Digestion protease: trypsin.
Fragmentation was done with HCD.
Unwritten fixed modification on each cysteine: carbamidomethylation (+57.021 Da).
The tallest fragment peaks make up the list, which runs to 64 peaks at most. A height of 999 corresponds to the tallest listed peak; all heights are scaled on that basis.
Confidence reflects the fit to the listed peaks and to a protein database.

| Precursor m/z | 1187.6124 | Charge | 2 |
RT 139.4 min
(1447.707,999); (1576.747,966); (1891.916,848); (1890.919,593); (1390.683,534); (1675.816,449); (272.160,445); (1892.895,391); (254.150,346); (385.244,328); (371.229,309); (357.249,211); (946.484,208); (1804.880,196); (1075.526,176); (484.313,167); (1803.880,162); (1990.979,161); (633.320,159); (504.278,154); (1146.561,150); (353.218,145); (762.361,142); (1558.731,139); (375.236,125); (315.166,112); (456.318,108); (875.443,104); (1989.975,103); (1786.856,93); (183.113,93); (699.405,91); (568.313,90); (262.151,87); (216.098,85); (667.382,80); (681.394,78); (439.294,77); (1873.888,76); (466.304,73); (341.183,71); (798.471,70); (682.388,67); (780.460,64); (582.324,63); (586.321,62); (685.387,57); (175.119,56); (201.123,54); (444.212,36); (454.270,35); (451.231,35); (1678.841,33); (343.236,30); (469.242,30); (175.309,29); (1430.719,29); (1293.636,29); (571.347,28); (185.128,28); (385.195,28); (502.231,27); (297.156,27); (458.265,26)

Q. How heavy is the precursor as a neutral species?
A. From (m/z − 1.00728) × 2 we get 2373.210 Da.

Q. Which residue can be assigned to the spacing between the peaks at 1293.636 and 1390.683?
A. It works out to 97.047, which fits proline (P) (residue mass 97.053).

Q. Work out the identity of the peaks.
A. 175.119 y1 | 262.151 y2 | 375.236 y3 | 504.278 y4 | 633.320 y5 | 762.361 y6 | 875.443 y7 | 946.484 y8 | 1075.526 y9 | 1146.561 y10 | 1293.636 y11 | 1390.683 y12 | 1447.707 y13 | 1576.747 y14 | 1675.816 y15 | 1803.880 y16 | 1890.919 y17 | 1989.975 y18 | 201.123 b2 | 272.160 b3 | 385.244 b4 | 484.313 b5 | 571.347 b6 | 699.405 b7 | 798.471 b8 | 1558.731 y14-H2O | 1786.856 y16-NH3 | 1873.888 y17-NH3 | 183.113 b2-H2O | 254.150 b3-H2O | 466.304 b5-H2O | 681.394 b7-H2O | 780.460 b8-H2O | 357.249 a4 | 456.318 a5 | 185.128 internal-AL | 216.098 internal-SQ | 297.156 internal-VSQ-H2O | 315.166 internal-VSQ | 371.229 internal-SALV | 444.212 internal-SQVE | 1804.880 y16 isotope | 1891.916 y17 isotope | 1990.979 y18 isotope

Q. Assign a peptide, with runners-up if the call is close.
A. LSALVSQVEGPFAEALEEELSR
Estimated probability: 0.99
Lower-ranked matches: nothing close

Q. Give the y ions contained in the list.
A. y1, y2, y3, y4, y5, y6, y7, y8, y9, y10, y11, y12, y13, y14, y15, y16, y17 and y18.

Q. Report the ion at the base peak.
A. At m/z 1447.707 the ion is y13, which denotes the last 13 residues (GPFAEALEEELSR), charge 1+.

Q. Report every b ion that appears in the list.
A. b2, b3, b4, b5, b6, b7 and b8.